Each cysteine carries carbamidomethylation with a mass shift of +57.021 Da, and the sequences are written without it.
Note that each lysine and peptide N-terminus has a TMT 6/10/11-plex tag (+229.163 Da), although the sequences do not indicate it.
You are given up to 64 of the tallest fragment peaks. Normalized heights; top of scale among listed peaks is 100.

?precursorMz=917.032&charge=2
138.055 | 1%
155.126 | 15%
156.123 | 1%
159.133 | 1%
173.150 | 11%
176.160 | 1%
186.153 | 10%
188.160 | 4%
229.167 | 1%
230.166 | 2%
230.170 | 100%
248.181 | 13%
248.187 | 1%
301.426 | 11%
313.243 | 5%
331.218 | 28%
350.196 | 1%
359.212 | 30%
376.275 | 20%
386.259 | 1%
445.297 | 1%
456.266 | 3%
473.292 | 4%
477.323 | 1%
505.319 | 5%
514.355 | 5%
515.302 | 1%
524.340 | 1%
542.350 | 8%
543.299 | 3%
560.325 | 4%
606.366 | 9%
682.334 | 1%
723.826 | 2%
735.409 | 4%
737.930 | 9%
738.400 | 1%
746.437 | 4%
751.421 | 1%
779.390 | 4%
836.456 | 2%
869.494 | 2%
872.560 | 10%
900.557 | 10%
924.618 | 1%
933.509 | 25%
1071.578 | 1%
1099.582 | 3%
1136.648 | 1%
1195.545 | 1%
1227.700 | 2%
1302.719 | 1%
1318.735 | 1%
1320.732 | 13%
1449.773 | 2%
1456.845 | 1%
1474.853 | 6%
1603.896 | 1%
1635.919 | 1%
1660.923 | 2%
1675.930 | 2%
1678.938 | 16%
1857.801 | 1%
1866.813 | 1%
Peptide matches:
1. EPSKPTETEK, 99%
Mods: only the fixed ones
Molecular formula: C72[13C]12H140N15[15N]3O26
Theoretical neutral mass: 1832.0500 Da
Bonds covered: 9 of 9
Precursor neutral mass: 1832.049 Da
Annotated peaks:
138.055 | 1% <?>
155.126 | 15% <?>
156.123 | 1% <?>
159.133 | 1% <?>
173.150 | 11% <?>
176.160 | 1% <?>
186.153 | 10% <?>
188.160 | 4% <?>
229.167 | 1% <?>
230.166 | 2% <?>
230.170 | 100% <tag ion>
248.181 | 13% <?>
248.187 | 1% <?>
301.426 | 11% <?>
313.243 | 5% <?>
331.218 | 28% <a1>
350.196 | 1% <?>
359.212 | 30% <b1>
376.275 | 20% <y1>
386.259 | 1% <?>
445.297 | 1% <?>
456.266 | 3% <b2>
473.292 | 4% <?>
477.323 | 1% <?>
505.319 | 5% <y2>
514.355 | 5% <?>
515.302 | 1% <a3>
524.340 | 1% <internal PSK-H2O>
542.350 | 8% <internal PSK>
543.299 | 3% <b3>
560.325 | 4% <?>
606.366 | 9% <y3>
682.334 | 1% <?>
723.826 | 2% <?>
735.409 | 4% <y4>
737.930 | 9% <y9^2>
738.400 | 1% <?>
746.437 | 4% <?>
751.421 | 1% <?>
779.390 | 4% <?>
836.456 | 2% <y5>
869.494 | 2% <internal PSKPTE>
872.560 | 10% <a4>
900.557 | 10% <b4>
924.618 | 1% <?>
933.509 | 25% <y6>
1071.578 | 1% <?>
1099.582 | 3% <?>
1136.648 | 1% <?>
1195.545 | 1% <?>
1227.700 | 2% <b7>
1302.719 | 1% <?>
1318.735 | 1% <?>
1320.732 | 13% <?>
1449.773 | 2% <?>
1456.845 | 1% <y9-H2O>
1474.853 | 6% <y9>
1603.896 | 1% <?>
1635.919 | 1% <?>
1660.923 | 2% <?>
1675.930 | 2% <?>
1678.938 | 16% <?>
1857.801 | 1% <?>
1866.813 | 1% <?>

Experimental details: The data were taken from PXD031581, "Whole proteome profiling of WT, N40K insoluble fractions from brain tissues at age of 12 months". Derived from Mus musculus. Conditions of this sample: run type: fraction series; material: hippocampus; time: 12 months of age; extract: RIPA-insoluble fraction (8 M urea, 2% SDS); tmt mix: wild type and N40K transgenic; fraction: 34. For digestion, trypsin was used. MS/MS on Q Exactive HF, fragmentation by HCD.